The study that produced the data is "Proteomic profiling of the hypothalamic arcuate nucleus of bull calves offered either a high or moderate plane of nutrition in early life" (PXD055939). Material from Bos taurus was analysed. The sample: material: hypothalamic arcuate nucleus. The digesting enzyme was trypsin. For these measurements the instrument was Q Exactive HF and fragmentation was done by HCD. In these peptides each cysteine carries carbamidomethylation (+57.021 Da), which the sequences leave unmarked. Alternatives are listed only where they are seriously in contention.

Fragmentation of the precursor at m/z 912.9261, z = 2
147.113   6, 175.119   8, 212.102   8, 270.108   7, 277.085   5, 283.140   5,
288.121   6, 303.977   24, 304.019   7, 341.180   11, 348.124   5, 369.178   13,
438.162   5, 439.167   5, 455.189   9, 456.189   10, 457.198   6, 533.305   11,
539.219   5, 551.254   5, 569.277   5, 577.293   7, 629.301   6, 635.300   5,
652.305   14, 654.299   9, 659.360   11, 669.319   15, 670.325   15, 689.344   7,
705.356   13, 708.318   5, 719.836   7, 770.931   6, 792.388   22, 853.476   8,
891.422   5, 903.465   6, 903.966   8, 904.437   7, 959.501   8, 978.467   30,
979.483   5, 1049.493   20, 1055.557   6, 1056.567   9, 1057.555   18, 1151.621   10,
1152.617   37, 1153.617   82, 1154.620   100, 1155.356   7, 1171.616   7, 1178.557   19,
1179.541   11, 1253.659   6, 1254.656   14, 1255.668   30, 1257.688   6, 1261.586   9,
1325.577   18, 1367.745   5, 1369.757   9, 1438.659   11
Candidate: EASVLM(+15.99)EAWSGDGTSIR
Match confidence: 0.99
Other contenders: none found
Modifications: oxidation on M6
Formula: C76H121N21O29S
Intensity explained: 22%
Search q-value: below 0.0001
From protein: Synemin (SYNM, E1BIS6)
Residues: 1347-1363
Neutral mass: 1823.838 Da
Order not shown by the fragments: E1-S3, E7-A8, G11-D12, G13-I16
Ion assignments: y1 at 175.119, b3-18 at 270.108, b3 at 288.121, M(+15.99)EA internal at 348.124, b4-18 at 369.178, y5 at 533.305, b6-18 at 629.301, y7 at 705.356, y13(2+) at 719.836, y8 at 792.388, y9 at 978.467, y11 at 1178.557, y12-64 at 1261.586, y12 at 1325.577, y13 at 1438.659